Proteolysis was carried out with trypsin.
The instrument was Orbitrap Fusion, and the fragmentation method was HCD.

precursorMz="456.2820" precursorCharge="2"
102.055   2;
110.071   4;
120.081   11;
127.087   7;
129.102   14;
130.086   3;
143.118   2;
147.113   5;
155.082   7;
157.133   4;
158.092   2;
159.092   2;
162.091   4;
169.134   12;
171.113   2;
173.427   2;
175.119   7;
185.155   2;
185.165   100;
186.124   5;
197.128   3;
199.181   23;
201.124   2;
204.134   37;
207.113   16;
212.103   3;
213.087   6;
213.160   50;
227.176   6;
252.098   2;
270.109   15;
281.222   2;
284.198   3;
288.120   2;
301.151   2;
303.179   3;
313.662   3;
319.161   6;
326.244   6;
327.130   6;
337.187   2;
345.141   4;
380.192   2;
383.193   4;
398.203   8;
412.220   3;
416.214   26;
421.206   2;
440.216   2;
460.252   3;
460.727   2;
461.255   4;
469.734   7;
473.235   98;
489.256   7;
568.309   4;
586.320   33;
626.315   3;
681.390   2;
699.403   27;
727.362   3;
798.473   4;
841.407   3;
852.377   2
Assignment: LVIIGPDGK (0.50) or LVILGPDGK (0.50)
Precursor neutral mass: 910.549 Da
Assignments (first sequence):
102.055   2 <?>;
110.071   4 <?>;
120.081   11 <?>;
127.087   7 <int(GP-CO)>;
129.102   14 <y1-H2O>;
130.086   3 <y1-NH3>;
143.118   2 <int(IG-CO)>;
147.113   5 <y1>;
155.082   7 <int(GP)>;
157.133   4 <?>;
158.092   2 <?>;
159.092   2 <?>;
162.091   4 <?>;
169.134   12 <?>;
171.113   2 <int(IG)>;
173.427   2 <?>;
175.119   7 <?>;
185.155   2 <?>;
185.165   100 <a2>;
186.124   5 <y2-H2O>;
197.128   3 <?>;
199.181   23 <int(II-CO)>;
201.124   2 <?>;
204.134   37 <y2>;
207.113   16 <?>;
212.103   3 <?>;
213.087   6 <int(PD)>;
213.160   50 <b2>;
227.176   6 <int(II)>;
252.098   2 <?>;
270.109   15 <int(GPD)>;
281.222   2 <?>;
284.198   3 <int(IIG)>;
288.120   2 <?>;
301.151   2 <y3-H2O>;
303.179   3 <?>;
313.662   3 <?>;
319.161   6 <y3>;
326.244   6 <b3>;
327.130   6 <int(GPDG)>;
337.187   2 <?>;
345.141   4 <?>;
380.192   2 <?>;
383.193   4 <int(IGPD)>;
398.203   8 <y4-H2O>;
412.220   3 <?>;
416.214   26 <y4>;
421.206   2 <?>;
440.216   2 <?>;
460.252   3 <?>;
460.727   2 <?>;
461.255   4 <?>;
469.734   7 <?>;
473.235   98 <y5>;
489.256   7 <?>;
568.309   4 <y6-H2O>;
586.320   33 <y6>;
626.315   3 <?>;
681.390   2 <y7-H2O>;
699.403   27 <y7>;
727.362   3 <?>;
798.473   4 <y8>;
841.407   3 <?>;
852.377   2 <?>
Another precursor seems to contribute: SFPVPNTHWAGR, 3+, precursor 456.90. Ions: 175.12 y1, 303.18 y3, 489.26 y4, 626.32 y5, 727.36 y6, 841.41 y7